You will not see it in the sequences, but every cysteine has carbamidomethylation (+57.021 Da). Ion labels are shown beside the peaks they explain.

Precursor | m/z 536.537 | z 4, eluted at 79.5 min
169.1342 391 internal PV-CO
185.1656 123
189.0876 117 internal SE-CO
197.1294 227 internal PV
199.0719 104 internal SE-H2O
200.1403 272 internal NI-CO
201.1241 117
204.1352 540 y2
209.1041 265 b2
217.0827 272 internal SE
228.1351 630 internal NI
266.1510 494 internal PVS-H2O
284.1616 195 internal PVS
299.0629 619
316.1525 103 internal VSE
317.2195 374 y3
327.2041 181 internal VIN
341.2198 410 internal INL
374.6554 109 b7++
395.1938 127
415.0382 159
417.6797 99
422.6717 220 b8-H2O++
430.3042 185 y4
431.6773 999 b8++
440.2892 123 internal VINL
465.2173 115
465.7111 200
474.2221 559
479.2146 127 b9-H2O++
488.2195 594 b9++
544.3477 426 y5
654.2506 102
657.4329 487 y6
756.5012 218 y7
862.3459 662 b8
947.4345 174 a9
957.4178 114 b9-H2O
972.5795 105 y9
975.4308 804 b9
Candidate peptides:
#1 AHTGHDENIPVSEVINLIGK 0.99
Modified residues: none; Chemical formula: C93H151N27O31; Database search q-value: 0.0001; Protein match: Phosphoribosylaminoimidazole-succinocarboxamide synthase (purC, Q1Q117); Precursor neutral mass: 2142.119 Da; Order not shown by the fragments: A1-H2, T3-E7, P10-V11, S12-E13, G19-K20

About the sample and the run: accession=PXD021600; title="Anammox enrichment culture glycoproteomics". Species in the dataset: Candidatus Kuenenia stuttgartensis and Candidatus Brocadia sapporoensis. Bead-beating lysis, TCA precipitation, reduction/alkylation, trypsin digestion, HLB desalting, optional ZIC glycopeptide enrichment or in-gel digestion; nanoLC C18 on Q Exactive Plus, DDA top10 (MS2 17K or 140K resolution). The sample: material: enrichment culture biomass. Peptides were generated by digestion with trypsin. Ion dissociation was performed by HCD.